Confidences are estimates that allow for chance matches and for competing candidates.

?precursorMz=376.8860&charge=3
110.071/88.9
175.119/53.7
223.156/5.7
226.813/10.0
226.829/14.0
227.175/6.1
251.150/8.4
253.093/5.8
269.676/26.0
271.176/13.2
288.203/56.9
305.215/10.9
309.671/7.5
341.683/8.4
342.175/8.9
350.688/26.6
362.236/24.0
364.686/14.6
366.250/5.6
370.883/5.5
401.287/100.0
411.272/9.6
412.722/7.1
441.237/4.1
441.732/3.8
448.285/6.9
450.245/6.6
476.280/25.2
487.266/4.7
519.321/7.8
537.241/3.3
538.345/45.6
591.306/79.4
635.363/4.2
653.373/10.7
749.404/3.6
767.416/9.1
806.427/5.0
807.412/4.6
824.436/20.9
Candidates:
1. [TMTpro]-GNDHLLR (prob. 99%)
Formula: C42[13C]7H82N14[15N]2O14
Theoretical neutral mass: 1127.6372 Da
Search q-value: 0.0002
Neutral mass: 1127.636 Da
Ion assignments: y3 (401.287); imm(H) (110.071); b3 (591.306); y2 (288.203); y1 (175.119); y4 (538.345); y4^2 (269.676); b2 (476.280); b1 (362.236); b4^2 (364.686); y2-NH3 (271.176); intact tag (305.215); y5 (653.373); y6 (767.416); int(HL) (251.150); a2 (448.285); int(LL) (227.175); int(DH) (253.093); int(HL-CO) (223.156); precursor-H2O^3 (370.883); y5-H2O (635.363); y6-H2O (749.404)

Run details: The peptides result from digestion with trypsin. MS used: Orbitrap Fusion Lumos.